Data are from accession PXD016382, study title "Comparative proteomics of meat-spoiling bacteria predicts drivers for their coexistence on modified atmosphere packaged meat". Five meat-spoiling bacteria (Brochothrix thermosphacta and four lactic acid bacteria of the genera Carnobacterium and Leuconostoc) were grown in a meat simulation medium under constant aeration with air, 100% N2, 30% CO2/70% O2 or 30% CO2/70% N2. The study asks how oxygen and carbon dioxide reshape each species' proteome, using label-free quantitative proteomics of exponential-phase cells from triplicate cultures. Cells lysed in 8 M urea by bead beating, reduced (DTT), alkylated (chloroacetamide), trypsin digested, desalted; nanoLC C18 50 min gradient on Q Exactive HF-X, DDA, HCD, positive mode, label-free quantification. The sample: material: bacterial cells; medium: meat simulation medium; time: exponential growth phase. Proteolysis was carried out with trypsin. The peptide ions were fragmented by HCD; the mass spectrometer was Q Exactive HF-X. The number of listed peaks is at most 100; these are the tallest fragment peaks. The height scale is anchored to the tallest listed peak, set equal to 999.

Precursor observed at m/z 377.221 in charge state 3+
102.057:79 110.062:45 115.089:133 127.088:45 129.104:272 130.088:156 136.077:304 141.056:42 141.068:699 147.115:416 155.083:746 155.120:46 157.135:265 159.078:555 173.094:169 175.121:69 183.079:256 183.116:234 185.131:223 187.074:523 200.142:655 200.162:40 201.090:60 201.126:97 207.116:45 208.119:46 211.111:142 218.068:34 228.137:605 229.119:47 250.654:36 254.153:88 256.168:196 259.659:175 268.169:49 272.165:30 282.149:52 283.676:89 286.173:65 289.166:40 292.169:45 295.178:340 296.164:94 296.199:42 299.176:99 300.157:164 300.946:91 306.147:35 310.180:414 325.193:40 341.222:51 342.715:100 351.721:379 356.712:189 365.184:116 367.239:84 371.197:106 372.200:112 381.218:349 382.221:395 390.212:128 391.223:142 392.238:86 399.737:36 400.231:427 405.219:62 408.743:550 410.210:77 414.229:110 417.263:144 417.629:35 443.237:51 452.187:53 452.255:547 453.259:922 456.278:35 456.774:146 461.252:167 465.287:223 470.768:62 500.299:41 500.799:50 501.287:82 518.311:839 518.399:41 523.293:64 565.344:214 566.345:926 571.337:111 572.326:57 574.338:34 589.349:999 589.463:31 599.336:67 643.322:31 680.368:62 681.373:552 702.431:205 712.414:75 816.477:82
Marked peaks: y1 +K 147.115; y3 +NR 417.263; y4 +T 518.311; y4^2+ 259.659; y5 +A 589.349; y5^2+ 295.178; y6 +L 702.431; y6^2+ 351.721; y7 +N 816.477; y7^2+ 408.743; y8^2+ +L 465.287; b2 +EA 201.090; y1-H2O 129.104; y1-NH3 130.088; y3-NH3 400.231; y4-H2O 500.299; y4-NH3 501.287; y4-H2O^2+ 250.654; y5-H2O 571.337; y5-NH3 572.326; y5-H2O^2+ 286.173; y6-H2O^2+ 342.715; y7-H2O^2+ 399.737; y8-H2O^2+ 456.278; y8-NH3^2+ 456.774; b2-H2O 183.079; b3-H2O 296.164; b4-H2O 410.210; b5-H2O 523.293; a1 102.057; a2 173.094; ALN internal 299.176; LNL internal 341.222
ID: EALNLATNRK
Estimated confidence: confident, 99%
Runners-up: -
Modifications: none
Molecular formula: C47H84N16O16
Calculated mass: 1128.6251 Da
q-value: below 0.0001
Probably mixed in: ADIAAYK, 2+, precursor 376.21. Ions: b2 187.074; b3 300.157; y2 310.180; b4 371.197; y3 381.218; y4 452.255; y5 565.344; y6 680.368